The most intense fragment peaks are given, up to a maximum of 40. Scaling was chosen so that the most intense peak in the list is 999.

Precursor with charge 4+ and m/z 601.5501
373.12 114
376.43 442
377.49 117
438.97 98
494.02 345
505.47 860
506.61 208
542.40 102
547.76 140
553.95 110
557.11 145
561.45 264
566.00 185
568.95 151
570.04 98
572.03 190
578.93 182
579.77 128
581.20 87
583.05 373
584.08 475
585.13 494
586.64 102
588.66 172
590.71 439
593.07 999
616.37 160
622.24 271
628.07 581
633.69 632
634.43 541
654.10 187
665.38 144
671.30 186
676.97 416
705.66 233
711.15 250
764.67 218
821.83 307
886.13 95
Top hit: GSQGDSDGK[TMT6plex]HETVNQEEK[TMT6plex]
Confidence: 75%
Not ruled out: another sequence or form (confidence 25%)
Precursor neutral mass: 2402.171 Da
Annotated peaks:
- 505.47: y2
- 634.43: y3
- 376.43: y1
- 676.97: b17^3
- 821.83: b14^2
- 764.67: b13^2
- 506.61: y2 isotope
- 654.10: y13^3
- 616.37: y3-H2O
- 377.49: y1 isotope
- 586.64: y11^3
- 438.97: y5^2

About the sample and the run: Origin (species): Mus musculus. enzyme=trypsin. The instrument was Orbitrap Fusion, and the fragmentation method was CID. Expect fragment mass errors of up to 0.5 m/z.